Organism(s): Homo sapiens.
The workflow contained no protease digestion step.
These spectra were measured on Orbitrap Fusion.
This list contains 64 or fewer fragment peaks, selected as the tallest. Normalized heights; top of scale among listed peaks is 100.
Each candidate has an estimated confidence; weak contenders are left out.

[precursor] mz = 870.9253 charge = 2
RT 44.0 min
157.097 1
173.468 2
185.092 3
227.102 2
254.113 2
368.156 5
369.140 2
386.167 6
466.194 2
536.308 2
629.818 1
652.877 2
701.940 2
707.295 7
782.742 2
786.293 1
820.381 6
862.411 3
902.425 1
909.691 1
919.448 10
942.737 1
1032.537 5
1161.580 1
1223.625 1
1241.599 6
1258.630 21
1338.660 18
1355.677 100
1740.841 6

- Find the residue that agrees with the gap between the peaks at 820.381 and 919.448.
  The difference is 99.067, which corresponds to valine (V), residue mass 99.068.

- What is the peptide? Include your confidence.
  SPSNPPEIVISSREDN
Certainty: 0.99

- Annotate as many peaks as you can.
  1355.677 = y(12) | 1258.630 = y(11) | 1338.660 = y(12)-NH3 | 919.448 = y(8) | 707.295 = y(6) | 820.381 = y(7) | 386.167 = b(4) | 1740.841 = parent | 1241.599 = y(11)-NH3 | 1032.537 = y(9) | 368.156 = b(4)-H2O | 185.092 = b(2) | 862.411 = parent-NH3(2+) | 369.140 = b(4)-NH3 | 254.113 = b(3)-H2O | 227.102 = int. PE | 466.194 = b(5)-NH3 | 536.308 = int. PPEIV | 157.097 = a(2) | 1161.580 = y(10) | 902.425 = y(8)-NH3 | 629.818 = y(11)(2+)